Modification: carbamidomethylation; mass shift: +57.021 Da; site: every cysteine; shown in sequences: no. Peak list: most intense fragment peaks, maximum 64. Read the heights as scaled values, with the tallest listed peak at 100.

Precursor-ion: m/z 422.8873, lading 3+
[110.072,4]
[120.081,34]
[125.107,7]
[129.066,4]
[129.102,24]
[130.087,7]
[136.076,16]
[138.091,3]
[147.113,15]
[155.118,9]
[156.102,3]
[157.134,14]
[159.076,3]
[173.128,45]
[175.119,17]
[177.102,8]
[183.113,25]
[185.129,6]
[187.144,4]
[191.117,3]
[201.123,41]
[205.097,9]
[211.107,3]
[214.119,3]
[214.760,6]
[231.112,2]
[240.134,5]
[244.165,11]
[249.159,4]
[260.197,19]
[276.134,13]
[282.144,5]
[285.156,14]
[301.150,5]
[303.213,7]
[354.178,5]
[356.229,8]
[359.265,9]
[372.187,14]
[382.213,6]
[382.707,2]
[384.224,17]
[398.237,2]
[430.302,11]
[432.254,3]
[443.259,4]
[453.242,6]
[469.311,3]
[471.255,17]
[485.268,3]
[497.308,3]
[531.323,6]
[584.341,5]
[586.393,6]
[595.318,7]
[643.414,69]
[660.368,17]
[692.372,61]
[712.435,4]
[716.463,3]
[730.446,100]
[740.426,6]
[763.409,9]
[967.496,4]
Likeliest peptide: EVAGFAPYEKR (confidence 99%)
Calculated mass: 1265.6404 Da; Mass error: -0.3 ppm; Measured neutral mass: 1265.640 Da; Residues the ladder does not order: E1-A3, G4-F5
Peak assignments:
120.081	imm. F
136.076	imm. Y
175.119	y1
201.123	a2
211.107	b2-H2O
276.134	int AGF
282.144	b3-H2O
303.213	y2
432.254	y3
595.318	y4
692.372	y5
763.409	y6
967.496	y8

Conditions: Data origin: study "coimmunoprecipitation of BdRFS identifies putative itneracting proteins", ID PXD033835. Sample from Brachypodium distachyon. Sample details: material: leaf; health: healthy; extract: co-immunoprecipitation eluate, in-gel trypsin digest. Protein digestion was performed with trypsin. Instrument of acquisition: Q Exactive HF. Note that fragments of known charge are reported as if singly charged.